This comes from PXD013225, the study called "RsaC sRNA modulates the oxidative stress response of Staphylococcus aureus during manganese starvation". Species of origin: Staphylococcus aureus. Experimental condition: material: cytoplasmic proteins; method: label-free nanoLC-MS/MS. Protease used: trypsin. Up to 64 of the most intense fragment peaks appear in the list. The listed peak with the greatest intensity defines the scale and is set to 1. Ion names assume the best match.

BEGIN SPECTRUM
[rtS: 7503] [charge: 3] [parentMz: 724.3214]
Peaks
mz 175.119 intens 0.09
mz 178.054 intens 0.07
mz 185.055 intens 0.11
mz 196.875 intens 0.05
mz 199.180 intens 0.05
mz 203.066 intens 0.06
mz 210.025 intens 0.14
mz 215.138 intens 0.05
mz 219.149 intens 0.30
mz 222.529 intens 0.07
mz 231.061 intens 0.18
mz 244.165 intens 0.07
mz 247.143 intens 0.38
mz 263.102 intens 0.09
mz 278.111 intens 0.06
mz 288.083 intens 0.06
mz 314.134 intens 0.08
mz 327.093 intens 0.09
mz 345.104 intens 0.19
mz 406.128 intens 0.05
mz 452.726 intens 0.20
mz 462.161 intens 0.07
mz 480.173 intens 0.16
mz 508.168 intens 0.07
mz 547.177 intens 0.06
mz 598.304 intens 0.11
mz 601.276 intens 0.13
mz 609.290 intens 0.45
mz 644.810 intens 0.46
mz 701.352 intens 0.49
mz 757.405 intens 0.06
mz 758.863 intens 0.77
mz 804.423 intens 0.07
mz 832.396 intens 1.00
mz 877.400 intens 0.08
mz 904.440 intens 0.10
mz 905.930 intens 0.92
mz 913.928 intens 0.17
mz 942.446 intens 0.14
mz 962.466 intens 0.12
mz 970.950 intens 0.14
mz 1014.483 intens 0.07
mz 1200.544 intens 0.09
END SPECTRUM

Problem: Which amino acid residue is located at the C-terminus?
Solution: Arginine, symbol R.

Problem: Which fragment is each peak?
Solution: {"175.12": "y1", "203.07": "a2", "231.06": "b2", "263.10": "int(FD)", "288.08": "b3", "314.13": "int(PTD)", "327.09": "b4-H2O", "345.10": "b4", "452.73": "y7^2", "480.17": "a5", "508.17": "b5", "609.29": "y10^2", "644.81": "y11^2", "701.35": "y12^2", "758.86": "y13^2", "832.40": "y14^2", "904.44": "y7", "913.93": "y15^2", "942.45": "y16^2", "970.95": "y17^2", "1200.54": "y10-NH3"}

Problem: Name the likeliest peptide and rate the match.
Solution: DDGGYFDLAPTDLGENC(+57.02)RR
Est. probability: 99%

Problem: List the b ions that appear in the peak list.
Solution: b2, b3, b4 and b5.

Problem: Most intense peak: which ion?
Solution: The ion y14^2 gives the peak at m/z 832.396; it corresponds to the last 14 residues (FDLAPTDLGENCRR), charge 2+.